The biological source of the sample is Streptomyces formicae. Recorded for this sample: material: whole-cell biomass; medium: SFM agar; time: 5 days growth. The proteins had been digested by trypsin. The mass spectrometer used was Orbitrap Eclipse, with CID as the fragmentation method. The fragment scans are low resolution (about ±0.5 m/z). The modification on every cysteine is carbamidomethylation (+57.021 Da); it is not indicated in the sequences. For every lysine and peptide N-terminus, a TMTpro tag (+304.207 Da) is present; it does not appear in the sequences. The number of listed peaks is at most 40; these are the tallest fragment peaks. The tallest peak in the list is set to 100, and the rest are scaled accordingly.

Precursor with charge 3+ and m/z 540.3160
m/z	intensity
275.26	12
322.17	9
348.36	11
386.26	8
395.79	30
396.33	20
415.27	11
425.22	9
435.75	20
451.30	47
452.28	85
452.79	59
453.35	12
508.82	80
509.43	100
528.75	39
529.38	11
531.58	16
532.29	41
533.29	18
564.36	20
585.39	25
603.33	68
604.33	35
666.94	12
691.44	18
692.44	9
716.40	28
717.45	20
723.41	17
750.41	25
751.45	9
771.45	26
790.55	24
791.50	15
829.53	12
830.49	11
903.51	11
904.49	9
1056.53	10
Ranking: {"GDTLVLLADELR": "90%"}
Molecular formula: C65[13C]7H124N16[15N]2O23
Explained intensity: 50%
Backbone bonds with an ion: 6 of 11
From protein: Putative non-ribosomal peptide synthetase (KY5_0489c, A0A291Q1X0)
Protein positions: 233-244
Fragment matches:
| m/z | ion |
|---|---|
| 452.28 | b6++ |
| 508.82 | b7++ |
| 603.33 | y5 |
| 532.29 | y4 |
| 604.33 | y5 isotope |
| 395.79 | b5++ |
| 716.40 | y6 |
| 585.39 | y5-H2O |
| 790.55 | b5 |
| 533.29 | y4 isotope |
| 691.44 | b4 |
| 723.41 | b11++ |
| 791.50 | b5 isotope |
| 829.53 | y7 |
| 415.27 | y7++ |
| 903.51 | b6 |
| 692.44 | b4 isotope |